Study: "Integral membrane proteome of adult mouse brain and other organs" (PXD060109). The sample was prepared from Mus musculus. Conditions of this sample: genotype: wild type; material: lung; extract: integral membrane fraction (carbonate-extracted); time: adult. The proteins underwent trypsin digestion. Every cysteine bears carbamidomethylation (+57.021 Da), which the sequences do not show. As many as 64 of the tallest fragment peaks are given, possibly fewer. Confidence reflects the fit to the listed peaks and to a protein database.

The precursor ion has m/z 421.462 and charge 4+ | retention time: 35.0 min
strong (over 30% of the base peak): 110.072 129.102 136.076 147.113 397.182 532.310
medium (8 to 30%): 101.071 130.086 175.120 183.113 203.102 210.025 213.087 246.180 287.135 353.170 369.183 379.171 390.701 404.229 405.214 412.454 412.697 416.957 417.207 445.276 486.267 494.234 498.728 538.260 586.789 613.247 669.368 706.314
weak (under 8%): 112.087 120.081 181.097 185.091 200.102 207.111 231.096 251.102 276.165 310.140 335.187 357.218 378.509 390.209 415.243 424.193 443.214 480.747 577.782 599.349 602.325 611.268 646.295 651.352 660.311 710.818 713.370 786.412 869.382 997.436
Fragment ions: 147.113 (y1), 246.180 (y2), 445.276 (y4), 532.310 (y5), 669.368 (y6), 335.187 (y6 2+), 480.747 (y8 2+), 538.260 (y9 2+), 586.789 (y10 2+), 713.370 (y12 2+), 129.102 (y1-H2O), 130.086 (y1-NH3), 651.352 (y6-H2O), 390.209 (y7-H2O 2+), 390.701 (y7-NH3 2+), 577.782 (y10-H2O 2+), 397.182 (b3-NH3), 494.234 (b4-NH3), 706.314 (b6-NH3), 353.170 (b6-H2O 2+), 869.382 (b7-NH3), 997.436 (b8-NH3), 498.728 (b8-H2O 2+), 611.268 (b10-NH3 2+), 646.295 (b11-H2O 2+), 710.818 (b12-NH3 2+), 101.071 (a1), 416.957 (precursor-H2O 4+), 417.207 (precursor-NH3 4+), 185.091 (internal PD-CO), 200.102 (internal AQ), 213.087 (internal PD), 287.135 (internal SAQ), 310.140 (internal PPD), 424.193 (internal QHSA), 110.072 (H immonium), 112.087 (R-NH3 immonium), 136.076 (Y immonium)
Potential peptides:
#1 QERPPDYQHSAQVK | 99%
Mods: none; Formula: C72H111N23O24; Calculated monoisotopic mass: 1681.8172 Da; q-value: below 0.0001; Residues whose order the peaks leave open: Q1-E2, R3-P4, Y7-Q8, A11-Q12